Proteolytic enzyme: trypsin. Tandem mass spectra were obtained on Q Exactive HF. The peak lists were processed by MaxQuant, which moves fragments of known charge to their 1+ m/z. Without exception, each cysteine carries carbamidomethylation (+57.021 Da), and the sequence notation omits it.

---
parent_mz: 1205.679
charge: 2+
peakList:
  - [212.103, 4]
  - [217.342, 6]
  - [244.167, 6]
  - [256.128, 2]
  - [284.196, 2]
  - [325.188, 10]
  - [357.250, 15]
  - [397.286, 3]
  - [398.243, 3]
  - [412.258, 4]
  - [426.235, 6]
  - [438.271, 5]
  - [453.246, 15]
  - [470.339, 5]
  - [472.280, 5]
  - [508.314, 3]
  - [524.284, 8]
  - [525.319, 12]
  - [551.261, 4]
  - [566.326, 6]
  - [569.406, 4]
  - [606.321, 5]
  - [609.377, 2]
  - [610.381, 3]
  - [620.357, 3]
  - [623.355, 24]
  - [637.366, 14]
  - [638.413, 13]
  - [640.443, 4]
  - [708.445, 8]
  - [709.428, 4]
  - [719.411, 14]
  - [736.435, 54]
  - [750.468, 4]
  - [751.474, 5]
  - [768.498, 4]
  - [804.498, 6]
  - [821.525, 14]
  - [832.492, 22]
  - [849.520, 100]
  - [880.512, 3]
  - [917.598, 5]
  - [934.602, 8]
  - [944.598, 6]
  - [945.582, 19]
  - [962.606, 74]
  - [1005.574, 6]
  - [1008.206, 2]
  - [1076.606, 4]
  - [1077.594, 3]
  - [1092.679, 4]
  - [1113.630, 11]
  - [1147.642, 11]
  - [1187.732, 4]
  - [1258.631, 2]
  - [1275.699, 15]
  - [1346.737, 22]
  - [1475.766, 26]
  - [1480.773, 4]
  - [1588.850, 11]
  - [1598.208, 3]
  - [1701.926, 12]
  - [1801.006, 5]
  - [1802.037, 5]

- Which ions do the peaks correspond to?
  y3+ +PIK (357.250) | y4+ +D (472.280) | y9+ (1005.574) | y10+ +A (1076.606) | y11+ +A (1147.642) | y12+ +Q (1275.699) | y13+ +A (1346.737) | y14+ +E (1475.766) | y15+ +L (1588.850) | y16+ +L (1701.926) | y17+ +V (1801.006) | y22++ (1113.630) | b8+ (709.428) | b9-H2O+ (804.498) | b10-H2O+ (917.598) | internal-PGT (256.128) | internal-PGTGL (426.235)

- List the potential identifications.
  1. IAPGTGLVLLEAQAASGYIIDPIK - very strong

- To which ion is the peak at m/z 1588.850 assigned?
  At m/z 1588.850: y15+, corresponding to the last 15 residues (LEAQAASGYIIDPIK), charge 1+.

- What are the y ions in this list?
  y3, y4, y9, y10, y11, y12, y13, y14, y15, y16, y17 and y22.

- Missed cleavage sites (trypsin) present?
  No missed cleavages.

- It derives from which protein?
  Plectin isoform X1 (plecb, A0A8M9PDC8), residues 4110 to 4133.